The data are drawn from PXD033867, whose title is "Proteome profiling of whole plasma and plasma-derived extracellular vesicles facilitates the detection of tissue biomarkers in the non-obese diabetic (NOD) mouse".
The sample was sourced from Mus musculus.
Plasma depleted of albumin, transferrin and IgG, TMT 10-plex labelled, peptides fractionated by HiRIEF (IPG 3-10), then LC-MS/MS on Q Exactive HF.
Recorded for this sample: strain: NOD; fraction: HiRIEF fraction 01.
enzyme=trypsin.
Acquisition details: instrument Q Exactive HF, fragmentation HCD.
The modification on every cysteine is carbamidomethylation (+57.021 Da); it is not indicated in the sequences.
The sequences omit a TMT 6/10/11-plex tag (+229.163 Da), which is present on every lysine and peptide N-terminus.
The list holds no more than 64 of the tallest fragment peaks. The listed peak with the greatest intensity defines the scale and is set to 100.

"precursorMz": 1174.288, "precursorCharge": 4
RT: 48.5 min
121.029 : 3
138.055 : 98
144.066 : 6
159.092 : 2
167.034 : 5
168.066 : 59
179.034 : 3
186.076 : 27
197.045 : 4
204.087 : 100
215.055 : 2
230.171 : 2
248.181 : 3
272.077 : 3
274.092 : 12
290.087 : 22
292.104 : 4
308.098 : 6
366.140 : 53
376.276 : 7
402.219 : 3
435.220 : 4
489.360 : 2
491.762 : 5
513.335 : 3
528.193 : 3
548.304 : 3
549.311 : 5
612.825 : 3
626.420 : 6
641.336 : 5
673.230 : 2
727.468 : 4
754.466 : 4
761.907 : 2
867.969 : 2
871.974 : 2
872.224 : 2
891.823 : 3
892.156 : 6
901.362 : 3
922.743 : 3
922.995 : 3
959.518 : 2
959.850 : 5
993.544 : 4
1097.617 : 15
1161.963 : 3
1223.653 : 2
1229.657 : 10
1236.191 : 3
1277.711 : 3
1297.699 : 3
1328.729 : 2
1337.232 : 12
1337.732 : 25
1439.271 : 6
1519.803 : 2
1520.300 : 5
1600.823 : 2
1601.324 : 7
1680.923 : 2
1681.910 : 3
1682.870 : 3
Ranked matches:
1) VNLSFPSAQSLPASDTHLK plus an N-glycan near 2222 Da; its composition is open, taking the precursor as the M+2 isotope peak	good, 90%
Annotated peaks:
204.09: ox HexNAc
138.06: ox HexNAc fragment
168.07: ox HexNAc-2H2O
366.14: ox HexHexNAc
186.08: ox HexNAc-H2O
1337.73: Y1(2+) iso1
1097.62: y8
1337.23: Y1(2+)
274.09: ox NeuAc-H2O
376.28: y1
1601.32: Y4(2+) iso1
144.07: ox HexNAc fragment
626.42: y3
892.16: Y1(3+) iso1
549.31: y8(2+)
959.85: Y2(3+) iso1
1520.30: Y3(2+) iso1
292.10: ox NeuAc
727.47: y4
891.82: Y1(3+)
528.19: ox Hex2HexNAc
1600.82: Y4(2+)
959.52: Y2(3+)
1519.80: Y3(2+)
230.17: whole tag
489.36: y2
1680.92: y14